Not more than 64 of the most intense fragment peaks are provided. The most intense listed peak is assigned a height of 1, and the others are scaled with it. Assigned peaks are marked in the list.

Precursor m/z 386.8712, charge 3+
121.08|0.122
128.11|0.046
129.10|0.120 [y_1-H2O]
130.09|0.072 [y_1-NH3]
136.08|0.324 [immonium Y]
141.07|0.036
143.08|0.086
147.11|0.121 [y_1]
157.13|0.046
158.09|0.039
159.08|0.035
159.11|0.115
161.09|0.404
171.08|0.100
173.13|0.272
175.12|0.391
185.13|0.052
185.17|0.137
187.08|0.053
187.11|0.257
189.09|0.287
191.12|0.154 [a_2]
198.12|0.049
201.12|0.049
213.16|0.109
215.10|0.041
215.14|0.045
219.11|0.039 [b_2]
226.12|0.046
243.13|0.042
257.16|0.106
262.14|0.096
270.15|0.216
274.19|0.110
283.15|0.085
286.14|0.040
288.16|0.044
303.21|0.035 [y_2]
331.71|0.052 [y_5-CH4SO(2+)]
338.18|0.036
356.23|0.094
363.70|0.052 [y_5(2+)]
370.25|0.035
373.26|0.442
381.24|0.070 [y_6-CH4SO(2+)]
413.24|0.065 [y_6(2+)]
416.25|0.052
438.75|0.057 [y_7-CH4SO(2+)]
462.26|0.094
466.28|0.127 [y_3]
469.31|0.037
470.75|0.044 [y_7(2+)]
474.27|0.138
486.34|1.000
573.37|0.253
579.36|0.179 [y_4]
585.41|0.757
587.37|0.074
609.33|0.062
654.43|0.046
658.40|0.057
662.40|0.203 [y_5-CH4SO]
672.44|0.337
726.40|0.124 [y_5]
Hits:
1. FADVM[+15.9949]IYRK: 90%
Modified residues: oxidation on M5; Explained intensity: 21%; Neutral mass: 1157.592 Da

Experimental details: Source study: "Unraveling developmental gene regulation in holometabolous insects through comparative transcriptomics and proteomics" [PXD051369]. Origin (species): Bombyx mori. Sample conditions: material: whole animal; time: pupa, day 3 post-pupation; stage: pupa. Cleavage enzyme: trypsin. Run on Orbitrap Exploris 480, fragmented with HCD.